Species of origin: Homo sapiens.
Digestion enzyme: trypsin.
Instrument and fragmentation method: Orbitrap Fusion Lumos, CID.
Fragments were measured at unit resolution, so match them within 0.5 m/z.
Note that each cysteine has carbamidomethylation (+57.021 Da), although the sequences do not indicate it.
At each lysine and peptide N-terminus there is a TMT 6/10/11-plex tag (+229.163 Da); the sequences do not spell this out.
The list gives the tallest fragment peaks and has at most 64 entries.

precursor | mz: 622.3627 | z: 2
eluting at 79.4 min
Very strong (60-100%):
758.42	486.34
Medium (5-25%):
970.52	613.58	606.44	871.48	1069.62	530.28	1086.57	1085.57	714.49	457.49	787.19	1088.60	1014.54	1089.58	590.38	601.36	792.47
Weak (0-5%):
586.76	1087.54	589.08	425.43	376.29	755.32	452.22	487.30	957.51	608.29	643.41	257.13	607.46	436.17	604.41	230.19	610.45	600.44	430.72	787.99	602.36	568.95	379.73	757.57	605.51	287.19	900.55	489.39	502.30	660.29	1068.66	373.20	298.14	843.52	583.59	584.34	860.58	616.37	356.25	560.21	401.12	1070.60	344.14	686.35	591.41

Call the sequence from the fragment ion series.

The precursor m/z of 622.3627 at charge 2+ translates to a neutral mass of 1242.711 Da.

Starting from water plus a proton (19.018), the y series reads from the C-terminus:
y? 486.34: +467.32 = an unread stretch
y? 601.36: +115.02 = D
y? 714.49: +113.13 = L/I
y? 957.51: +243.02 = maybe D + Q, or E + N, or G + W, or R + S; order not shown
Difference between MH+ and the last y ion: 286.21 = G with the terminal +229.16

In the b series, reading runs from the N-terminus and begins at a proton (1.007):
b? 530.28: +529.27 = maybe H + Y, or N + W, after taking off the terminal +229.16; order not shown
b? 643.41: +113.13 = L/I
b? 758.42: +115.01 = D
b? 871.48: +113.06 = L/I
b? 970.52: +99.04 = V
b? 1069.62: +99.10 = V
Delta mass, final b ion to full peptide (MH+ minus water): 156.09 = R

Putting the steps together: G(243.02 Da)LDLVVR. This is not a full sequence. L stands for leucine or isoleucine, which have the same mass.

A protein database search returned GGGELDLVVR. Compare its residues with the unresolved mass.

243.02 Da is GGE, whose residues add up to 243.086.
The whole peptide comes to 1242.713 Da, against 1242.711 measured.

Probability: 99%
What each peak is:
- b6, 758.42
- y4, 486.34
- b8, 970.52
- precursor-18(2+), 613.58
- b7, 871.48
- b9, 1069.62
- b4, 530.28
- y6, 714.49
- y5, 601.36
- y4 isotope, 487.30
- y9, 957.51
- b5, 643.41
- y2-17, 257.13
- y5 isotope, 602.36
- b9 isotope, 1070.60